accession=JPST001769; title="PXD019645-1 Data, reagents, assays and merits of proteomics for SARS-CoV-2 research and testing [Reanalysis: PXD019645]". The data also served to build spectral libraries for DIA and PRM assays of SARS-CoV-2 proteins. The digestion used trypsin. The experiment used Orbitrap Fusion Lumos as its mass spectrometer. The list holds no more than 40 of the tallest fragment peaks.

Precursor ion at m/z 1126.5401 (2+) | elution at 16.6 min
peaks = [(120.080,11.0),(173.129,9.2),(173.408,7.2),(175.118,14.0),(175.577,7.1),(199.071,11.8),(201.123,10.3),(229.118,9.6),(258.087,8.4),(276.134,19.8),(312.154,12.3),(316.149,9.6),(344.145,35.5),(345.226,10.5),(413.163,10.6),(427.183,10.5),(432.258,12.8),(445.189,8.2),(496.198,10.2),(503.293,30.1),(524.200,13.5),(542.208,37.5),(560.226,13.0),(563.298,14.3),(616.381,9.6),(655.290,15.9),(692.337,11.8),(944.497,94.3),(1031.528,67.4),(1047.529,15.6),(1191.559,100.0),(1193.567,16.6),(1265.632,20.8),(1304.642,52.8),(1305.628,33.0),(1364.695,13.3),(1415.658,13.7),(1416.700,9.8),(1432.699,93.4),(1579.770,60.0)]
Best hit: ESLDDLFQIC(cam)SPC(cam)AIASGLR (secure)
PTMs: carbamidomethylation on C10 and carbamidomethylation on C13
Calculated monoisotopic mass: 2251.0613 Da
Mass error: +1.9 ppm
Share of listed intensity explained: 77%
Cleavages seen: 12 of 19
Order not fixed by the main ion series: E1-D4, D5-L6, P12-A14, G18-L19
Peaks accounted for: {"175.118": "y1+", "345.226": "y3+", "432.258": "y4+", "503.293": "y5+", "616.381": "y6+", "944.497": "y9+", "1031.528": "y10+", "1191.559": "y11+", "1304.642": "y12+", "1432.699": "y13+", "1579.770": "y14+", "445.189": "b4+", "199.071": "b2-H2O+", "312.154": "b3-H2O+", "427.183": "b4-H2O+", "542.208": "b5-H2O+", "655.290": "b6-H2O+", "173.129": "int(SL-CO)", "201.123": "int(SL)", "229.118": "int(LD)", "276.134": "int(FQ)", "316.149": "int(SLD)", "344.145": "int(LDD)", "120.080": "imm F"}